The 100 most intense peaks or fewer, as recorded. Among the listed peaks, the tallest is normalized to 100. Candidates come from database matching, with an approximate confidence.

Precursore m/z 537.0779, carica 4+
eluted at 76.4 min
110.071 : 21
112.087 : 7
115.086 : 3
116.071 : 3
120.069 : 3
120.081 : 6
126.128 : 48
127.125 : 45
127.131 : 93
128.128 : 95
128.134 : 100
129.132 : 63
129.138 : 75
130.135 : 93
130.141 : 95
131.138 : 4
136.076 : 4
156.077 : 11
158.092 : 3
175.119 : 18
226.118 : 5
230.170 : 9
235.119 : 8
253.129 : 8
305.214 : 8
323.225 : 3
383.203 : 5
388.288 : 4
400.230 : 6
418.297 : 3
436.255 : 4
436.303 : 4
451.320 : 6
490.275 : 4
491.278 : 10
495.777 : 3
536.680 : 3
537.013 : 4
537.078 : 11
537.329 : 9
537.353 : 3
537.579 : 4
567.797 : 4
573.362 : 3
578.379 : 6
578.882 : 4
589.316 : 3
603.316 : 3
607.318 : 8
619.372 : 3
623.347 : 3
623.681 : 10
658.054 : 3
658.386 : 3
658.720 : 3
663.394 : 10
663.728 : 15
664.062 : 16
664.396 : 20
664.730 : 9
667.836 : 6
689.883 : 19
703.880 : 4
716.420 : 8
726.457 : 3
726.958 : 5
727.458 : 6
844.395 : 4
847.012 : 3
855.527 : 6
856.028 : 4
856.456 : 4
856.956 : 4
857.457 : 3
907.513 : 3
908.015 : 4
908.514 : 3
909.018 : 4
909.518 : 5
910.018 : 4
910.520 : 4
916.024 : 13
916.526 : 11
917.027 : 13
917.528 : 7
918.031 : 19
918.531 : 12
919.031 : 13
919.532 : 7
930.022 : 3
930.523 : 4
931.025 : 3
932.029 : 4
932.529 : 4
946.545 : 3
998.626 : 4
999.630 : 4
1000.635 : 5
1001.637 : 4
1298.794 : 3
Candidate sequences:
  (tmtpro)-MNGINRPLIK(tmtpro)PQR: 0.99
Modified residues: a TMTpro tag on the N-terminus and a TMTpro tag on K10; Chemical formula: C82[13C]14H167N25[15N]4O23S; Calculated mass: 2144.2861 Da; Explained intensity: 64%; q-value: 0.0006; Source protein: Transcription factor GATA-4 (GATA4, P43694); Location: 247-259; Observed mass: 2144.282 Da; Order not shown by the fragments: N2-G3, I4-R6, P7-K10, P11-Q12
Peak labels: 175.119 is y1; 400.230 is y3; 578.379 is y7 2+; 855.527 is y12 2+; 436.255 is b1; 607.318 is b3; 495.777 is b6 2+; 158.092 is y1-NH3; 383.203 is y3-NH3; 847.012 is y12-NH3 2+; 537.078 is prec 4+; 112.087 is R-NH3 immonium; 305.214 is cleaved tag; 126.128 is tag reporter; 127.125 is tag reporter; 127.131 is tag reporter; 128.128 is tag reporter; 128.134 is tag reporter; 129.132 is tag reporter; 129.138 is tag reporter; 130.135 is tag reporter; 130.141 is tag reporter; 131.138 is tag reporter; 537.329 is prec 4+ 13C; 537.579 is prec 4+ 13C2; 578.882 is y7 2+ 13C; 856.028 is y12 2+ 13C

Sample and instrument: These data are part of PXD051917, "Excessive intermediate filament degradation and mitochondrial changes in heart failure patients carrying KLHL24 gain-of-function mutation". Taxonomy: Homo sapiens. Protease used: trypsin. Precursors were fragmented using HCD; instrument: Orbitrap Exploris 480.